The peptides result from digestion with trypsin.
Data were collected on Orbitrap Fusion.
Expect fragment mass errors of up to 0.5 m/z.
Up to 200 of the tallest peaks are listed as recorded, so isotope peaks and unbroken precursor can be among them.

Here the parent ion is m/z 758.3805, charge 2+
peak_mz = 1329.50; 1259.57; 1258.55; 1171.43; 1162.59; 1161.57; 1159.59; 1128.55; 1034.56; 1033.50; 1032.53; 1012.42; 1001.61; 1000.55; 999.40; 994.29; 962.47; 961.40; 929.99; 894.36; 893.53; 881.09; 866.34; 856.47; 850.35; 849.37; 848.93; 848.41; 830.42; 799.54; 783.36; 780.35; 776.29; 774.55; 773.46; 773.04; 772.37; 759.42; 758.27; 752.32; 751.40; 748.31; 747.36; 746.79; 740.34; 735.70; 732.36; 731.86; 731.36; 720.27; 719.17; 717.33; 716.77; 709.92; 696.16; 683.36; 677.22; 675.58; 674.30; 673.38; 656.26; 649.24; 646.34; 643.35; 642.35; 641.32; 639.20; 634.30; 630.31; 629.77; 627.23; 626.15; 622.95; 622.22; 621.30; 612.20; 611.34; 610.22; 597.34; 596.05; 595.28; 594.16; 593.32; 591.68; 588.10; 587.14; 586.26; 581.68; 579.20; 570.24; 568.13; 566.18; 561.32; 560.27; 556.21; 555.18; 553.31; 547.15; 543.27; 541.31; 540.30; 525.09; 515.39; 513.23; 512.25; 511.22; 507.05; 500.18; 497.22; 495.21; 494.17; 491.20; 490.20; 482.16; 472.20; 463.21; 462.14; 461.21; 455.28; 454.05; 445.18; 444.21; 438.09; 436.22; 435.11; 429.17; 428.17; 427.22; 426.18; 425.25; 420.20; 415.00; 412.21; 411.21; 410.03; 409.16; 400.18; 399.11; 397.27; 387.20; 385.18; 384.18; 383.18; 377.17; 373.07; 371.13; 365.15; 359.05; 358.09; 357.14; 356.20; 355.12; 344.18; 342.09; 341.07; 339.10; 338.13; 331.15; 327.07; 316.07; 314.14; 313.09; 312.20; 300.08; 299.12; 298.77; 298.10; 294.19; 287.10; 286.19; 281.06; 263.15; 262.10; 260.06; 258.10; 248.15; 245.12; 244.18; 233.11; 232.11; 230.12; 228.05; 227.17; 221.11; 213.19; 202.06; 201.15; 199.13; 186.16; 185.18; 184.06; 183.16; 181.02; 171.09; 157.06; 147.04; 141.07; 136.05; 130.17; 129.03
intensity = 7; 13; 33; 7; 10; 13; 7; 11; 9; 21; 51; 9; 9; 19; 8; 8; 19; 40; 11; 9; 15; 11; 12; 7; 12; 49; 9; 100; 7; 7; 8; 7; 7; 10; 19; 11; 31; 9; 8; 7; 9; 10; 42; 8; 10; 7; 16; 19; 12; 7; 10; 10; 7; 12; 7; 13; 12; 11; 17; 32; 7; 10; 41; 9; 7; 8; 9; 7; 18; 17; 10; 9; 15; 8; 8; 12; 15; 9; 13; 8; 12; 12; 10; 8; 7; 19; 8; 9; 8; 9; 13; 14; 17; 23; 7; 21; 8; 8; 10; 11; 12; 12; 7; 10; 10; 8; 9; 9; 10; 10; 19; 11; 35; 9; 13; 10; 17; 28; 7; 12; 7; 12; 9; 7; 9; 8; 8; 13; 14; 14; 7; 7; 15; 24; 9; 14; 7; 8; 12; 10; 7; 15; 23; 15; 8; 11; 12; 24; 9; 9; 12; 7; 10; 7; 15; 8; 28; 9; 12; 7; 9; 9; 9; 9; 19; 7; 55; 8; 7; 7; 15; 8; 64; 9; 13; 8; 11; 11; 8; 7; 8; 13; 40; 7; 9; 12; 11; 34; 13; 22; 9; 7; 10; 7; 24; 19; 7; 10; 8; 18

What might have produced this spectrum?
GAEPEAITTGVLDDK
Probability: 99%
Could also be: none in contention

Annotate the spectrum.
b2 = 129.03; y1 = 147.04; a3 = 230.12; b3 = 258.10; y2 = 262.10; b4 = 355.12; y3 = 377.17; y4-18 or y9-18(2+) = 472.20; y4 = 490.20; y4 isotope = 491.20; b6 = 555.18; b6 isotope = 556.21; y6 = 646.34; y7 = 747.36; y7 isotope = 748.31; y8-18 = 830.42; y8 = 848.41; y9 = 961.40; y9 isotope = 962.47; y10 = 1032.53; y10 isotope = 1033.50; y11 = 1161.57; y11 isotope = 1162.59; y12 = 1258.55; y12 isotope = 1259.57

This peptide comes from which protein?
Hemolysin-type calcium-binding region (Tery_3467, Q10YW6), residues 838 to 852.

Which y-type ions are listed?
y1, y2, y3, y4, y6, y7, y8, y9, y10, y11 and y12.

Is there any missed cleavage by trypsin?
There are none.

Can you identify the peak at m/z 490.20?
Assignment for m/z 490.20: y4, i.e. the last 4 residues (LDDK), charge 1+.